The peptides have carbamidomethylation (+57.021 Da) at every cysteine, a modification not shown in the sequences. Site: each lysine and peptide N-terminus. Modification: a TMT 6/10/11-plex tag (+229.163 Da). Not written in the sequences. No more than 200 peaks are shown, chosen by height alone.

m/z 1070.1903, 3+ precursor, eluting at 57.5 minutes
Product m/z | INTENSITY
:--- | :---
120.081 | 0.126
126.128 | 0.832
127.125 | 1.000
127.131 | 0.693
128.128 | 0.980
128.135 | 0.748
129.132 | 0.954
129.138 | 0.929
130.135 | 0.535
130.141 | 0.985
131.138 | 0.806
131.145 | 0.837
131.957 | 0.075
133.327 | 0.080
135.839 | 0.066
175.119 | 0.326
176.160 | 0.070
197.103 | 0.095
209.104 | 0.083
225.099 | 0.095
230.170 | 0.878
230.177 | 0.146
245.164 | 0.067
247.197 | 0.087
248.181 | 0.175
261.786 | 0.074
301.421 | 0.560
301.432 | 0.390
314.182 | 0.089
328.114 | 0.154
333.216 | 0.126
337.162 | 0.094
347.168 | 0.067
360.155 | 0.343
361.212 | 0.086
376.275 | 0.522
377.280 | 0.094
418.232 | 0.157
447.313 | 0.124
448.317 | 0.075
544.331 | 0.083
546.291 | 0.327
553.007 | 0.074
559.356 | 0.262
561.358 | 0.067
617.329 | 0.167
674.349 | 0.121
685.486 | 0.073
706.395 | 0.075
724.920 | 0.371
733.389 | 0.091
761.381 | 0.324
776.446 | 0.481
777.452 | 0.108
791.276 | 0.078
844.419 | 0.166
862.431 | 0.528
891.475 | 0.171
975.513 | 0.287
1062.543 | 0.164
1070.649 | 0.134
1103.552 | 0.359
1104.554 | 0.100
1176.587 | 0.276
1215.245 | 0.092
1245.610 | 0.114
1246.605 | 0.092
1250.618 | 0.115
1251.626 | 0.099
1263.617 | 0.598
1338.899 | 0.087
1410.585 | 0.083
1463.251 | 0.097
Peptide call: MGQAGSTISNSHAQPFDFPDDSQNAK - almost certain
Modifications: only the fixed ones
Chemical formula: C131[13C]8H212N36[15N]2O47S
Mass error: +6.0 ppm
Explained intensity: 82%
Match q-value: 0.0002
Protein: Gap junction alpha-1 protein (Gja1, P23242)
Species: Mus musculus
Neutral mass: 3207.549 Da
Identified fragments: imm F = 120.081, tag reporter = 126.128, tag reporter = 127.125, tag reporter = 127.131, tag reporter = 128.128, tag reporter = 128.135, tag reporter = 129.132, tag reporter = 129.138, tag reporter = 130.135, tag reporter = 130.141, tag reporter = 131.138, tag reporter = 131.145, int. SH-CO = 197.103, int. HA = 209.104, int. SH = 225.099, tag ion = 230.170, int. PDD = 328.114, a1+ = 333.216, int. HAQ = 337.162, int. PFD = 360.155, b1+ = 361.212, y1+ = 376.275, y1+ iso1 = 377.280, b2+ = 418.232, y2+ = 447.313, y2+ iso1 = 448.317, y3-NH3+ = 544.331, b3+ = 546.291, y3+ = 561.358, b4+ = 617.329, b5+ = 674.349, a6+ = 733.389, b6+ = 761.381, y5+ = 776.446, y5+ iso1 = 777.452, b7-H2O+ = 844.419, b7+ = 862.431, y6+ = 891.475, b8+ = 975.513, b9+ = 1062.543, y8+ = 1103.552, y8+ iso1 = 1104.554, b10+ = 1176.587, b11-H2O+ = 1245.610, b11-H2O+ iso1 = 1246.605, y9+ = 1250.618, y9+ iso1 = 1251.626, b11+ = 1263.617

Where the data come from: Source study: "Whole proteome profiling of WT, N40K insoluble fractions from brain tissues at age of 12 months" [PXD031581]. Origin (species): Mus musculus. Recorded for this sample: run type: fraction series; material: hippocampus; time: 12 months of age; extract: RIPA-insoluble fraction (8 M urea, 2% SDS); tmt mix: wild type and N40K transgenic; fraction: 35. The protein sample was treated with trypsin for digestion. Spectra were acquired by HCD fragmentation; the instrument was Q Exactive HF.